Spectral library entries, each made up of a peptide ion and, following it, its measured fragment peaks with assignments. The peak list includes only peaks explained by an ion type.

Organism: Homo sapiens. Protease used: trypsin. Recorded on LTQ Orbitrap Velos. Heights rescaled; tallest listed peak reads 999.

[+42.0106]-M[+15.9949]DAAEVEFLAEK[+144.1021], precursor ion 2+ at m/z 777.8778
120.080	50	immonium F
145.107	50	whole tag
159.076	45	int(DA-CO)
162.058	67	a1
187.071	98	int(DA)
190.053	833	b1
201.087	138	int(AE)
201.123	40	int(EV-CO)
229.118	92	int(EV)
241.082	75	b2-CH4SO
249.123	45	int(EF-CO)
258.108	105	int(DAA)
272.124	29	int(AAE)
277.118	63	int(EF)
287.069	58	b2-H2O
291.215	489	y1
300.155	34	int(AEV)
305.080	999	b2
312.119	43	b3-CH4SO
348.122	51	a3
358.106	40	b3-H2O
376.117	576	b3
376.187	26	int(VEF)
387.150	70	int(DAAE)
402.246	144	y2-H2O
420.257	210	y2
447.154	179	b4
491.294	292	y3
576.198	51	b5
604.378	126	y4
751.445	78	y5
880.488	46	y6
How sure: 99%

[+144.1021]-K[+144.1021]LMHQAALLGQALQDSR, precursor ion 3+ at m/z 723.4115
110.071	198	immonium H
145.108	107	whole tag
175.119	88	y1
262.152	329	y2
399.750	148	b4^2
463.779	718	b5^2
499.298	857	b6^2
526.303	56	b7-NH3^2
534.817	999	b7^2
591.358	193	b8^2
618.320	93	y5
661.433	91	b3
689.358	131	y6
770.494	60	a4
798.494	137	b4
817.418	61	y7
874.440	378	y8
987.526	125	y9
1100.606	47	y10
1171.648	65	y11
How sure: 99%